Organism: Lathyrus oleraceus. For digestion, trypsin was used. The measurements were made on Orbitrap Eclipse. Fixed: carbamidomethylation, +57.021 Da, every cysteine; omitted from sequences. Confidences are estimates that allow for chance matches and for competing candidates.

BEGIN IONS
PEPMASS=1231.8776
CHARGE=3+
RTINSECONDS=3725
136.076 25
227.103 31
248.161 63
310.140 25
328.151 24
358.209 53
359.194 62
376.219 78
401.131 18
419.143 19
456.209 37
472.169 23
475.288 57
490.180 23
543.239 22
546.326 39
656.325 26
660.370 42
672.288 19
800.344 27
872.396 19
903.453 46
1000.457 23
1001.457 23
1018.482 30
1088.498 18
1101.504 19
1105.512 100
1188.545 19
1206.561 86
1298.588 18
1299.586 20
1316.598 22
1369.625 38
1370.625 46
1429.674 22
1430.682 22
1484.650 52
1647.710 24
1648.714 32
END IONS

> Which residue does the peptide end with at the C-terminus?
The residue is lysine (K).

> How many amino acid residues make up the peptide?
33 residues in total.

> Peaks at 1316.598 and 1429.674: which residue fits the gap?
It works out to 113.076, which fits leucine or isoleucine (L/I) (residue mass 113.084).

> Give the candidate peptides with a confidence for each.
LSPETQSEQTSQISDDTAQYDYTSDNENAVQTK - 99%

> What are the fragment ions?
  136.076 immonium Y
  227.103 PE internal
  248.161 y2
  310.140 PET-H2O internal
  328.151 PET internal
  358.209 y3-H2O
  359.194 y3-NH3
  376.219 y3
  419.143 SDDT internal
  456.209 PETQ internal
  475.288 y4
  543.239 PETQS internal
  546.326 y5
  656.325 b6
  660.370 y6
  672.288 PETQSE internal
  872.396 b8
  903.453 y8
  1000.457 b9
  1001.457 y9-NH3
  1018.482 y9
  1101.504 b10
  1105.512 y10
  1188.545 b11
  1206.561 y11
  1298.588 b12-H2O
  1299.586 b12-H2O M+1
  1316.598 b12
  1369.625 y12
  1370.625 y12 M+1
  1429.674 b13
  1430.682 b13 M+1
  1484.650 y13
  1647.710 y14
  1648.714 y14 M+1